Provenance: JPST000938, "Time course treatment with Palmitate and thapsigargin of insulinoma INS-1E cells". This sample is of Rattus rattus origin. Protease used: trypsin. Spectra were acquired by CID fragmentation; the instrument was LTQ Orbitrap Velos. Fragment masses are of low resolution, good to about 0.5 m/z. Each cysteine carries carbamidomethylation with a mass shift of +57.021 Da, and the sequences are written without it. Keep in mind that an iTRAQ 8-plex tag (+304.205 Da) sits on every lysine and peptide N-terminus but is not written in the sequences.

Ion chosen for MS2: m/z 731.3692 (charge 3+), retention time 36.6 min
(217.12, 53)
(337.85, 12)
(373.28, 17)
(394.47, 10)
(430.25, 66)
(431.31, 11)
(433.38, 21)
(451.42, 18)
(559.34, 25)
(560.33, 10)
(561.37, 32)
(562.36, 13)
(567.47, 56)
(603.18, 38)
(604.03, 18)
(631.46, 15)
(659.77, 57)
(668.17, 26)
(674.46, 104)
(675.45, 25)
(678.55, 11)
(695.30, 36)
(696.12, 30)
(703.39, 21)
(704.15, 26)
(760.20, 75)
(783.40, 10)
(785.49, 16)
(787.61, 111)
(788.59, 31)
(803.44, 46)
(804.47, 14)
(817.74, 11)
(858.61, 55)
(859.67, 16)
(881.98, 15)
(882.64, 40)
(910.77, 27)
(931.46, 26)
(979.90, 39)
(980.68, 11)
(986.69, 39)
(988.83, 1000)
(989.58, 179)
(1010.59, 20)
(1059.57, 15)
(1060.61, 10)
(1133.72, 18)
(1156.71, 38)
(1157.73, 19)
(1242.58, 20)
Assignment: QQLIAQM(+15.99)QQEDEGRPT
Estimated confidence: 0.99
Modified residues: oxidation on M7 | Molecular formula: C83[13C]7H150N27[15N]O33S | Monoisotopic mass: 2191.0846 Da | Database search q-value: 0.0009 | From protein: DnaJ homolog subfamily C member 17 (Dnajc17, D3ZSC8) | Location: 288-303 | Observed mass: 2191.086 Da | Order not fixed by the main ion series: E10-D11, P15-T16
Marked peaks:
217.12  y2
430.25  y4
559.34  y5
803.44  y7
931.46  y8
1059.57  y9
703.39  y12++
433.38  b1
561.37  b2
787.61  b4
858.61  b5
986.69  b6
1133.72  b7
910.77  b13++
988.83  b14++
674.46  b3 or y6
431.31  y4 iso1
560.33  y5 iso1
562.36  b2 iso1
788.59  b4 iso1
804.47  y7 iso1
859.67  b5 iso1
1060.61  y9 iso1